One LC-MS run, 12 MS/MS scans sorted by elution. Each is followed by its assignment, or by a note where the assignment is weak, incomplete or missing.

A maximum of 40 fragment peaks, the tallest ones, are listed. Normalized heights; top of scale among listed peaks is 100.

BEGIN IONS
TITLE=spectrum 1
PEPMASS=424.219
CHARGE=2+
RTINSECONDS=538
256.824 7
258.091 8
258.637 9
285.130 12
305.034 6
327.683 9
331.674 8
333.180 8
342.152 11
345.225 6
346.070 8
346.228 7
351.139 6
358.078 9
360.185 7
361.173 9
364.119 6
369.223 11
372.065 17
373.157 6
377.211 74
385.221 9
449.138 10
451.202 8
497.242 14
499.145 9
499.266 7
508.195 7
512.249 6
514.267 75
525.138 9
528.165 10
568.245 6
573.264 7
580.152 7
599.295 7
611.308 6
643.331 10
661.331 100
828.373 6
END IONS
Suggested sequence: no confident match

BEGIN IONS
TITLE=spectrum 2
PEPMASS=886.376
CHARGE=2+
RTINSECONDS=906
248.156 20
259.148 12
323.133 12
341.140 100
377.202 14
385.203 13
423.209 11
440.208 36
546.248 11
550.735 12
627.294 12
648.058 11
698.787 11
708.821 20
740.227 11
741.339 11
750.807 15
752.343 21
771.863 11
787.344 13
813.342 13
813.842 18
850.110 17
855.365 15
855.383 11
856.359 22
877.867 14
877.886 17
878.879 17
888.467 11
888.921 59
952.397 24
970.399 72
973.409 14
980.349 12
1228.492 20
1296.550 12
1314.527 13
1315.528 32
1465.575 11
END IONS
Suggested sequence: unknown

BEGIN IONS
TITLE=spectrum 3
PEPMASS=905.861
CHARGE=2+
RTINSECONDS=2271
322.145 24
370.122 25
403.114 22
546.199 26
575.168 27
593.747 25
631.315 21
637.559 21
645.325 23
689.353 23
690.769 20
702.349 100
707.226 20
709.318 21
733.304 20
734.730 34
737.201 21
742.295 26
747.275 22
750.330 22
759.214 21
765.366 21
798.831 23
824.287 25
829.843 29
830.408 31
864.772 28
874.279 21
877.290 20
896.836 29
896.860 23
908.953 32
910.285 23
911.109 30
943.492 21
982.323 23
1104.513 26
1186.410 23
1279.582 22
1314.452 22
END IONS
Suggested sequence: no confident match

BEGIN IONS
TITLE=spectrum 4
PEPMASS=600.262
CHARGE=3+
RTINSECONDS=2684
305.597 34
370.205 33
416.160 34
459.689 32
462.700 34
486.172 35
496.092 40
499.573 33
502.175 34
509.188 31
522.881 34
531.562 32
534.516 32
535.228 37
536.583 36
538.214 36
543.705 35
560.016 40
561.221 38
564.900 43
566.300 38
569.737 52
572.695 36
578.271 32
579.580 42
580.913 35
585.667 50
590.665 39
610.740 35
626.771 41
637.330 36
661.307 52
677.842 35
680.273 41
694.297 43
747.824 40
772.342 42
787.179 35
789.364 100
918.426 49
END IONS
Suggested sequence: no confident match

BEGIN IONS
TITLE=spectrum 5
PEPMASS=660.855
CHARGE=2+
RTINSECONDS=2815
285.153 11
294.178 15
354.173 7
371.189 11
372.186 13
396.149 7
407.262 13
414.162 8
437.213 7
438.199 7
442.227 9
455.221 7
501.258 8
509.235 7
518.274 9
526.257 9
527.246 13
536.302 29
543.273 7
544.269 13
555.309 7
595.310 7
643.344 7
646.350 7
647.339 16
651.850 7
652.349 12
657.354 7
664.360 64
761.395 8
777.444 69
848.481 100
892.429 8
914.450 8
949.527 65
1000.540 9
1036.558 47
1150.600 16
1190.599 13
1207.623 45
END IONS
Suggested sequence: ISKQEAQELFK (0.85); none of these (0.15)
Assignments:
294.18 y2
371.19 internal QEL
407.26 y3
442.23 internal AQEL
536.30 y4
595.31 y10-H2O++
646.35 y5-H2O
647.34 y5-NH3
651.85 precursor-H2O++
652.35 precursor-NH3++
657.35 b6
664.36 y5
914.45 b8
1190.60 y10-NH3
1207.62 y10

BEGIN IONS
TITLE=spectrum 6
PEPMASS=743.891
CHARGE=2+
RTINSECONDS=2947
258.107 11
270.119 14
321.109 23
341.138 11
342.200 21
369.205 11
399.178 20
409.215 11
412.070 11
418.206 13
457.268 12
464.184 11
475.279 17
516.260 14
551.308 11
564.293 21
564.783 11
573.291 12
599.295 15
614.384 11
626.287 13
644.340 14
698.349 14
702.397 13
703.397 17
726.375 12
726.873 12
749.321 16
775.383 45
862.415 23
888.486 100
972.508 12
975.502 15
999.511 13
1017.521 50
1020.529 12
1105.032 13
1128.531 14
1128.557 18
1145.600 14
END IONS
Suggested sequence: EVIQEWNLTNIK (0.85); none of these (0.15)
Assignments:
258.11 internal QE
342.20 b3
457.27 y4-H2O
475.28 y4
564.29 y9-H2O++
564.78 y9-NH3++
573.29 y9++
599.30 b5
702.40 y6
888.49 y7
999.51 y8-H2O
1017.52 y8
1128.56 y9-NH3
1145.60 y9

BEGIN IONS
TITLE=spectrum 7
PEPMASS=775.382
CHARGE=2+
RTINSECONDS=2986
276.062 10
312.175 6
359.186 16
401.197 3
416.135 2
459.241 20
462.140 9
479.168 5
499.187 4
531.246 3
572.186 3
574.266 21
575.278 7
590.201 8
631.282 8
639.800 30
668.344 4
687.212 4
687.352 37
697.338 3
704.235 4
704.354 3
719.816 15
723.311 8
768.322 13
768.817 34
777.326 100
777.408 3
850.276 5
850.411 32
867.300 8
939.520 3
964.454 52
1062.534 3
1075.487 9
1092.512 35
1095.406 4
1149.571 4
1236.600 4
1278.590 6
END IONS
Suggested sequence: TKEVQHNC[Carbamidomethyl]QLHR (0.50); none of these (0.50)
Assignments:
312.18 y2
359.19 b3
964.45 y7
1075.49 y8-NH3
1092.51 y8

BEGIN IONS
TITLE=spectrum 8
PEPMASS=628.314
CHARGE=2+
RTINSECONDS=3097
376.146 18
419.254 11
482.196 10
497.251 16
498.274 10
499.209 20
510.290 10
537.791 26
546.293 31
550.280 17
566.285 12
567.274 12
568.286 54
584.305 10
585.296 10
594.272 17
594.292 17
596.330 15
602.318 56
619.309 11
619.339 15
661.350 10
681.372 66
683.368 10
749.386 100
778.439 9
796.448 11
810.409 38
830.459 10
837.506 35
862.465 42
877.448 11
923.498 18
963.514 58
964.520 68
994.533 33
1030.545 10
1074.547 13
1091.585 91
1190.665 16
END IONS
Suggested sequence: YETLFQALDR (0.90)
Assignments:
376.15 b3-H2O
537.79 y9-H2O++
584.31 y5-H2O
585.30 y5-NH3
602.32 y5
619.31 precursor-H2O++
749.39 y6
862.47 y7
963.51 y8
964.52 y8 isotope
1074.55 y9-H2O

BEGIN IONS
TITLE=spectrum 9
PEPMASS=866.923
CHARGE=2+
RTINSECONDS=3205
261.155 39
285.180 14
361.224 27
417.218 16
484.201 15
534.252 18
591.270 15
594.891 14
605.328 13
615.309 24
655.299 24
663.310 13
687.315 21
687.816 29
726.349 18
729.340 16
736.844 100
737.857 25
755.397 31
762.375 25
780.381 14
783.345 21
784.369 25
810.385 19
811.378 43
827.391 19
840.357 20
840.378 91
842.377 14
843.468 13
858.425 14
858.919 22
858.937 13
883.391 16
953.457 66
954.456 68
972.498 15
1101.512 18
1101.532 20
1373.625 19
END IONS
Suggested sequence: unidentified

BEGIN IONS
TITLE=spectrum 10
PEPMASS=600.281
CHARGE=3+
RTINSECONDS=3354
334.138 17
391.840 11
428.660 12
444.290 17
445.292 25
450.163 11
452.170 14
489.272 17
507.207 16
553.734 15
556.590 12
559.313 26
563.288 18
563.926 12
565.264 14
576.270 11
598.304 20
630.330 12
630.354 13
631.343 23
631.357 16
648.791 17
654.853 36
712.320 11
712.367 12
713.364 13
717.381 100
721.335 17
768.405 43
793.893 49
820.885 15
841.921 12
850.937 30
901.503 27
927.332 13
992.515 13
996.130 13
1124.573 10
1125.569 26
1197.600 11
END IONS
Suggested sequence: not identified

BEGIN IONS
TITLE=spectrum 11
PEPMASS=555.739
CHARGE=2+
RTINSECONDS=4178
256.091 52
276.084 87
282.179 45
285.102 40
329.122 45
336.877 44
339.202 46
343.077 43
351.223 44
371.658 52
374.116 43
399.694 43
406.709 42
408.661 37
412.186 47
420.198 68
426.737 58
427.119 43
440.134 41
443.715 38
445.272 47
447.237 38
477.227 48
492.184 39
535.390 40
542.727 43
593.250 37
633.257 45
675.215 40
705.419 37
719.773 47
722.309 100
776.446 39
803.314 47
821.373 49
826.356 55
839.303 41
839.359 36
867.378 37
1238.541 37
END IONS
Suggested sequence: unidentified

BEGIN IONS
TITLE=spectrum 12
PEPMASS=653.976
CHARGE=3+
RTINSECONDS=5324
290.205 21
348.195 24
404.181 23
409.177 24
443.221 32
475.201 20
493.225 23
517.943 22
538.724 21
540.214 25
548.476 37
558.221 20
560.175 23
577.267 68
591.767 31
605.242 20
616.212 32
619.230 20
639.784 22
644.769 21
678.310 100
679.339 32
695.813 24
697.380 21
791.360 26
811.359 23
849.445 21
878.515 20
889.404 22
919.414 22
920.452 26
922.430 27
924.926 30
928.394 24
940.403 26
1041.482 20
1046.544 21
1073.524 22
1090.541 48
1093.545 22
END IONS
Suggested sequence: no peptide assigned

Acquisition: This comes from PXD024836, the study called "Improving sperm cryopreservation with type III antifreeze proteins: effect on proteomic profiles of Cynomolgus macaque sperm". Sample conditions: organism: Macaca fascicularis; material: sperm. The peptides come from proteins digested with trypsin. The data come from timsTOF Pro.